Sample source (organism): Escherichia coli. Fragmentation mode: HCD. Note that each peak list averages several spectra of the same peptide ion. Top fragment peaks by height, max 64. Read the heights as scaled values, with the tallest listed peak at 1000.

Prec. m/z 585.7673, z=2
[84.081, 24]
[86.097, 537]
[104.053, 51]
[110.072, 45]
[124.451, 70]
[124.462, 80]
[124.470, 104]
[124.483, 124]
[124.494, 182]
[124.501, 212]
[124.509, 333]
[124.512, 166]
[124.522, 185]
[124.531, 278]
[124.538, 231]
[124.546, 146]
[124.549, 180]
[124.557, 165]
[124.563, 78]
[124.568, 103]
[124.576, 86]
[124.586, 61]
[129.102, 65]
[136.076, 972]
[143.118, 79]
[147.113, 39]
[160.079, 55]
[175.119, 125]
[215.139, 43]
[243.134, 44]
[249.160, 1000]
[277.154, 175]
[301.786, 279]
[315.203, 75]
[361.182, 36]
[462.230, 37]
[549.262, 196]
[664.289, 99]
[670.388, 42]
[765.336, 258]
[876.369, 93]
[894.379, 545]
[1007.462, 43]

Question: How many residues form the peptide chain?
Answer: 10 residues.

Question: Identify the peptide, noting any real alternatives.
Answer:
  YIETDSTGER (99%)

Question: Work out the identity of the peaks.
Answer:
- y1, 175.119
- y3, 361.182
- y4, 462.230
- y5, 549.262
- y6, 664.289
- y7, 765.336
- y8, 894.379
- y9, 1007.462
- b2, 277.154
- y8-H2O, 876.369
- a2, 249.160
- internal IE-CO, 215.139
- internal IE, 243.134
- Imm-L/I, 86.097
- Imm-Y, 136.076

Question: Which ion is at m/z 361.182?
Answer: The ion y3 accounts for m/z 361.182: the last 3 residues (GER), charge 1+.

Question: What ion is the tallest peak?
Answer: m/z: 249.160 | Ion: a2 | Description: the first 2 residues (YI), charge 1+, minus CO

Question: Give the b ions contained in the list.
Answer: b2.